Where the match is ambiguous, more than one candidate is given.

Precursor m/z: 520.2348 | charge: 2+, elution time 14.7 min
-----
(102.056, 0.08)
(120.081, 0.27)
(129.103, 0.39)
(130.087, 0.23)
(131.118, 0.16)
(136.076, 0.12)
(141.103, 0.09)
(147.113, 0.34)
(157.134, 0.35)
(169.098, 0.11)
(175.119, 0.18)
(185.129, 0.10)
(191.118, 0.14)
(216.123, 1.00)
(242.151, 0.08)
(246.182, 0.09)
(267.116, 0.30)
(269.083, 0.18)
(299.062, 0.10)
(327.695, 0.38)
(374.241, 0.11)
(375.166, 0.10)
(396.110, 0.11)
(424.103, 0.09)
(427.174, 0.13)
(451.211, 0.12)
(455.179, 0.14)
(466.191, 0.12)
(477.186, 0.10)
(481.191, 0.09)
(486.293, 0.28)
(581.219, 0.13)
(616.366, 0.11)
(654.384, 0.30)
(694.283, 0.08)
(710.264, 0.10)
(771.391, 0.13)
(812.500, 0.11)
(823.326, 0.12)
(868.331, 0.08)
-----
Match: LQELEGAVK and an iron(III) ion in place of three protons (+52.911 Da), position not fixed by the fragments (90%)
Observed mass: 1038.455 Da
Explained peaks:
y1-H2O	129.103
y1	147.113
y1-NH3	130.087
y8-NH3++	455.179
y6	616.366
a3	396.110
y4	374.241
y2	246.182
b3	424.103
b2	242.151
E immonium	102.056

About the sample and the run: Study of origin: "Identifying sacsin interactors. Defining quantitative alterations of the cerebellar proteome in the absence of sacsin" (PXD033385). The study's record names Homo sapiens and Mus musculus. Experimental condition: strain: SH-SY5Y; material: SH-SY5Y cells differentiated into neurons; genotype: wild type; treatment: anti-sacsin immunoprecipitation; extract: sacsin immunoprecipitation eluate; method: Q Exactive HF. The digest was prepared with trypsin. Tandem mass spectra were obtained by HCD.